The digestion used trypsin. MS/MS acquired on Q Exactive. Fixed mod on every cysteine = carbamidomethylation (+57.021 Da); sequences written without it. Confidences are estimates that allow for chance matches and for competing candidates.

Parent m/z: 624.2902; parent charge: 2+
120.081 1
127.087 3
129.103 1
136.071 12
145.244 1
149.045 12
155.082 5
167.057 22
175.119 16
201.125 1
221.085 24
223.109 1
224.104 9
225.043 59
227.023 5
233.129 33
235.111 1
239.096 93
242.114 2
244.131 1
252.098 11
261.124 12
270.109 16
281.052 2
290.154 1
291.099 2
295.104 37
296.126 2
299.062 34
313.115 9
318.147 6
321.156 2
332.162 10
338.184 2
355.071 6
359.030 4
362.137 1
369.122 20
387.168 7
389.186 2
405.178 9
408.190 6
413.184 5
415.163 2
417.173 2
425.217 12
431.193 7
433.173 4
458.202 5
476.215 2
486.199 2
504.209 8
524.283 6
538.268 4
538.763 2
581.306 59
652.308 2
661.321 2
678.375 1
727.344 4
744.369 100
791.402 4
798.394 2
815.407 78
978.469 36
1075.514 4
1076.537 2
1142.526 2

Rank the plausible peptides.
DGPYAYGVSYR (almost certain, 99%)

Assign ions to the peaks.
127.087: int. GP-CO, 155.082: int. GP, 175.119: y1, 233.129: int. PY-CO, 242.114: a3, 244.131: int. GVS, 252.098: b3-H2O, 261.124: int. PY, 270.109: b3, 318.147: int. GPY, 321.156: y2-NH3, 332.162: int. PYA, 338.184: y2, 389.186: int. GPYA, 405.178: a4, 408.190: y3-NH3, 415.163: b4-H2O, 425.217: y3, 433.173: b4, 476.215: a5, 486.199: b5-H2O, 504.209: b5, 524.283: y4, 538.268: y9 2+, 581.306: y5, 727.344: y6-NH3, 744.369: y6, 815.407: y7, 978.469: y8, 1075.514: y9

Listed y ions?
y1, y2, y3, y4, y5, y6, y7, y8 and y9.

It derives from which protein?
PtrB, protease (ptrB, Q57EG6), residues 97 to 107.

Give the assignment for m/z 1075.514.
m/z 1075.514 is y9: the last 9 residues (PYAYGVSYR), charge 1+.